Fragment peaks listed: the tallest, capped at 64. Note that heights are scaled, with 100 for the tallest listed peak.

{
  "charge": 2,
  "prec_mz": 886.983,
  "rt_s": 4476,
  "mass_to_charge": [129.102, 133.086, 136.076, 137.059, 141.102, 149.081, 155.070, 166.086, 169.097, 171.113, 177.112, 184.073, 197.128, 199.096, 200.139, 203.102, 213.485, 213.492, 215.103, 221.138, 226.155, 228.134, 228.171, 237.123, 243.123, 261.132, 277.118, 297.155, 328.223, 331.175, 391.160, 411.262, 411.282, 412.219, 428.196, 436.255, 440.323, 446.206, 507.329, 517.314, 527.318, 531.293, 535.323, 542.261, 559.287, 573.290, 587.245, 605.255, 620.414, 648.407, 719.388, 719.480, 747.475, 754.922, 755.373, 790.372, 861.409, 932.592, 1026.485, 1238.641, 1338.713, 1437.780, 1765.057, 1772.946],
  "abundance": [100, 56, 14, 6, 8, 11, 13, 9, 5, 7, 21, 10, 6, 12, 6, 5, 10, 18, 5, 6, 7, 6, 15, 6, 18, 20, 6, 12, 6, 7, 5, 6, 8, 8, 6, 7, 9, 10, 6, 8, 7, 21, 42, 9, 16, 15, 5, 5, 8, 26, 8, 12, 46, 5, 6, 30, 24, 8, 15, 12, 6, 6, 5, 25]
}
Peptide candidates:
- (pyro)-QPVKVLVGKNFEDVAF (very high)
Modified residues: cyclisation to pyroglutamate on the N-terminus
Chemical formula: C84H129N19O23
Theoretical neutral mass: 1771.9509 Da
Intensity explained: 30%
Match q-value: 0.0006
Observed mass: 1771.951 Da
Labelled peaks:
| m/z | ion |
|---|---|
| 166.086 | y1 |
| 237.123 | y2 |
| 391.160 | int(NFE) |
| 436.255 | b4 |
| 440.323 | int(VKVL) |
| 507.329 | a5 |
| 517.314 | b5-H2O |
| 535.323 | b5 |
| 620.414 | a6 |
| 648.407 | b6 |
| 719.388 | b13++ |
| 719.480 | a7 |
| 747.475 | b7 |
| 932.592 | b9 |
| 1026.485 | y9 |
| 1238.641 | y11 |
| 1437.780 | b13 |
| 1772.946 | parent |

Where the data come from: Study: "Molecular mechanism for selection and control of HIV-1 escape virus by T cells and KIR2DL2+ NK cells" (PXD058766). Organisms in this study: Homo sapiens and Human immunodeficiency virus 1. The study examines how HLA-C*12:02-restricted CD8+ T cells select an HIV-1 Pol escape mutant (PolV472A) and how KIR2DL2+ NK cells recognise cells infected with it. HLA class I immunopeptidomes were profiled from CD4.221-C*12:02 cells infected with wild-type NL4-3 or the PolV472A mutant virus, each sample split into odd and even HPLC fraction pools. Sample details: strain: CD4.221-C*12:02; material: B lymphoblastoid cells; treatment: HIV-1 NL4-3 PolV472A infection; genotype: virus Pol V472A mutant; time: 3 days post infection; extract: HLA class I peptides (W6/32 immunoprecipitation); fraction: even fraction pool. The peptides went into the measurement without being digested by a protease. Instrument used: Q Exactive HF.